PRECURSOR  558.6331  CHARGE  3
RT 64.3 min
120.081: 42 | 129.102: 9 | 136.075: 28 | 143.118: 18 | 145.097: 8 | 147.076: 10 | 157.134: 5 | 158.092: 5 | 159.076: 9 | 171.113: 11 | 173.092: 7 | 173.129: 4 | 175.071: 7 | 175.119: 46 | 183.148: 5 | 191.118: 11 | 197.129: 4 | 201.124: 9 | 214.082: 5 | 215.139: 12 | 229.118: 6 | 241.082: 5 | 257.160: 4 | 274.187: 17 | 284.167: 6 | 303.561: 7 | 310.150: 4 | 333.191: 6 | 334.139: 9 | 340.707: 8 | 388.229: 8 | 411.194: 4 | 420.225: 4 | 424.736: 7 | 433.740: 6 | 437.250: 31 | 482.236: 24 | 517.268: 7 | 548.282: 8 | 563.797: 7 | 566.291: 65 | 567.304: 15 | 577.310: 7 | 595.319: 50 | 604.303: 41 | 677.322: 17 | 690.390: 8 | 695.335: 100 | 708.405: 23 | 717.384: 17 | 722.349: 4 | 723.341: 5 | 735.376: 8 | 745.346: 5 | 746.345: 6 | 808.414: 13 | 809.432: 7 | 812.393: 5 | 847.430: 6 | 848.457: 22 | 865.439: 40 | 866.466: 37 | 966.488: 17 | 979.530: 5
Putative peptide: TATHALITGLEEYVR, probability 99%
Mods: none
Chemical formula: C74H120N20O24
Precursor mass error: -0.6 ppm
Explained intensity: 69%
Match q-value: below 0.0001
Residues the ladder does not order: T1-A2, T3-H4
Ion assignments:
m/z 175.119: y(1)
m/z 274.187: y(2)
m/z 437.250: y(3)
m/z 566.291: y(4)
m/z 695.335: y(5)
m/z 808.414: y(6)
m/z 865.439: y(7)
m/z 966.488: y(8)
m/z 173.092: b(2)
m/z 411.194: b(4)
m/z 482.236: b(5)
m/z 595.319: b(6)
m/z 708.405: b(7)
m/z 866.466: b(9)
m/z 433.740: b(9)(2+)
m/z 158.092: y(1)-NH3
m/z 257.160: y(2)-NH3
m/z 420.225: y(3)-NH3
m/z 548.282: y(4)-H2O
m/z 677.322: y(5)-H2O
m/z 847.430: y(7)-H2O
m/z 577.310: b(6)-H2O
m/z 690.390: b(7)-H2O
m/z 848.457: b(9)-H2O
m/z 424.736: b(9)-H2O(2+)
m/z 145.097: a(2)
m/z 143.118: int GL-CO
m/z 159.076: int TG
m/z 171.113: int GL
m/z 197.129: int IT-H2O
m/z 215.139: int IT
m/z 310.150: int ATH
m/z 136.075: immonium Y
Further peaks fit a co-eluting peptide: SSGGGEDVHQGFQNLLSEVNR/4 at m/z 558.27, with b(2) 175.071, y(3) 388.229, y(4) 517.268, y(5) 604.303, y(6) 717.384

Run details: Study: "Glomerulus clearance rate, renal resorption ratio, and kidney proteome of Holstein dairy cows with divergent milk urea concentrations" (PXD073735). Sample from Bos taurus. The digestion used trypsin. Tandem mass spectra were obtained on Q Exactive HF.